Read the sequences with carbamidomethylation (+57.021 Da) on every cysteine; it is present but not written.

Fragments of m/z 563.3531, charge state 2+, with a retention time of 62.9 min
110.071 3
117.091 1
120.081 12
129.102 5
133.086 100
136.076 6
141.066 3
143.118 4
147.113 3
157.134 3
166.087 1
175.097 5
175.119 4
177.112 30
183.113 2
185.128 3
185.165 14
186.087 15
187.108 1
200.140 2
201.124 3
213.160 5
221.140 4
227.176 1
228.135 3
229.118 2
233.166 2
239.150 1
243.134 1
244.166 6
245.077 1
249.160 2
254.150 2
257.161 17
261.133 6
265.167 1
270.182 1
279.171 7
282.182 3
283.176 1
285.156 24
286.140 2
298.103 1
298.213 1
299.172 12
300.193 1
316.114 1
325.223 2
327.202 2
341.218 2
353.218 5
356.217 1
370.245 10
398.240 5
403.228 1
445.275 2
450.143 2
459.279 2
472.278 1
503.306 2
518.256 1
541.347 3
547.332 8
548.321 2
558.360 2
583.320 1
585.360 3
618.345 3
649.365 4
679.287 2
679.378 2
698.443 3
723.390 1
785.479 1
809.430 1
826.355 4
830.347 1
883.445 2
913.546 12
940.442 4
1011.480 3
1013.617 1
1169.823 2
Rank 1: IVGANILNIAK, 0.90
Precursor error: -0.1 ppm
Explained intensity: 12%
Bonds covered: 6 of 10
Peak identities:
129.102: y1-H2O
147.113: y1
185.165: a2
200.140: y2-H2O
201.124: y2-NH3
213.160: b2
270.182: b3
341.218: b4
445.275: y4
558.360: y5
913.546: y9

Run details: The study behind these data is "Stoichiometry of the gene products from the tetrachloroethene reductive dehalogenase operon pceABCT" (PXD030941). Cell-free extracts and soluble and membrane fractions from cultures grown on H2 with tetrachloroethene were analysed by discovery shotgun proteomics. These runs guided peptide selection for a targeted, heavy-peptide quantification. enzyme=trypsin. Measurements were performed with Orbitrap Exploris 480 as the instrument.